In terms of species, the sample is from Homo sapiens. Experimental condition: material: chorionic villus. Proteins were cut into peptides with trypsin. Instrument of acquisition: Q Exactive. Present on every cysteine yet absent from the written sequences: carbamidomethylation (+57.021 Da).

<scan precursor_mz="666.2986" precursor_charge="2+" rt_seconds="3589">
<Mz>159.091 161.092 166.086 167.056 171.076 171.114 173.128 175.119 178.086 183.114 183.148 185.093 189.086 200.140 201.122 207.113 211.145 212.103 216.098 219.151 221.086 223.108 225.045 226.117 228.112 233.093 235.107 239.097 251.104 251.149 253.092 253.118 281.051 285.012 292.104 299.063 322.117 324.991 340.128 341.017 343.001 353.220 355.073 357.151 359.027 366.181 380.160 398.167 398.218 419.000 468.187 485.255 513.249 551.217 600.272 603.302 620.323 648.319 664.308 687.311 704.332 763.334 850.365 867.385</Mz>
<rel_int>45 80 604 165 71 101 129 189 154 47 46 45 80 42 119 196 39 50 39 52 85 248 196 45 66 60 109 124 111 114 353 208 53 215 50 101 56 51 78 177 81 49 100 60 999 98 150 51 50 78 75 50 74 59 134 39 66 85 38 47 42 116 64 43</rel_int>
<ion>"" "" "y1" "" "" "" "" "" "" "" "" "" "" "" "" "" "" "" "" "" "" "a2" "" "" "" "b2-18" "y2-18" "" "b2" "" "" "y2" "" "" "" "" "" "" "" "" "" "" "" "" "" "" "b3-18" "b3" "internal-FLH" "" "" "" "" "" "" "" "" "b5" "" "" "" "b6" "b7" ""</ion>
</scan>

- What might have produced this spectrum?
  YSFLHDSQTSF (99%)